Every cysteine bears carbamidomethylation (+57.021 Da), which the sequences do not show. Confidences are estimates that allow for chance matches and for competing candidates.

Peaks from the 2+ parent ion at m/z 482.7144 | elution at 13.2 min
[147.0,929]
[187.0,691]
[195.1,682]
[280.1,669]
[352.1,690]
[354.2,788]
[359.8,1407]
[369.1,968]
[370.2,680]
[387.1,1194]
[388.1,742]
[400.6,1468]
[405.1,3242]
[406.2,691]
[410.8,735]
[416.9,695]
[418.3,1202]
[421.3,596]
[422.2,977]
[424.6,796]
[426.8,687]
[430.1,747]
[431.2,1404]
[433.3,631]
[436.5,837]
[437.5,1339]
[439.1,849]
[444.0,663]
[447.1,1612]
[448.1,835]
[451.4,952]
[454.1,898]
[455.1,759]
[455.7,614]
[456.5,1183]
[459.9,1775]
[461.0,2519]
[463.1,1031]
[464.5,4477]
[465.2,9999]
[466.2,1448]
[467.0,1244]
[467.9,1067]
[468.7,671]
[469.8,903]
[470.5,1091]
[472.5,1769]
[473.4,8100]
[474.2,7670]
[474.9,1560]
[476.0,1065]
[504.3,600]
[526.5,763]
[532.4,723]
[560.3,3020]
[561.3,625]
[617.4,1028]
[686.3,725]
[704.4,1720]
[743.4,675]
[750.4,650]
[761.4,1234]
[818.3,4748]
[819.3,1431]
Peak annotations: [(473.4, "prec-H2O++"), (818.3, "b9"), (405.1, "y5"), (560.3, "b5"), (461.0, "b4"), (704.4, "b7"), (819.3, "b9 M+1"), (761.4, "b8"), (387.1, "y5-H2O"), (617.4, "b6"), (147.0, "y1"), (454.1, "y9++"), (686.3, "b7-H2O"), (187.0, "y2-NH3"), (406.2, "y5 M+1"), (195.1, "b2"), (743.4, "b8-H2O"), (433.3, "a4"), (561.3, "b5 M+1"), (504.3, "y6")]
Peptide: GHHEVGSGGQ
Confidence: 99%
Molecular formula: C38H57N15O15
Calculated monoisotopic mass: 963.4159 Da
Matched intensity: 36%
Backbone bonds with an ion: 8 of 9
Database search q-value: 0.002
Protein's organism: Mycobacterium tuberculosis
Neutral mass: 963.414 Da
Order taken from the database: H3-E4

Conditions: Species: Mycobacterium tuberculosis variant bovis BCG. Proteolytic enzyme: trypsin. Spectra from LTQ Orbitrap Velos Pro. Fragments were measured at unit resolution, so match them within 0.5 m/z.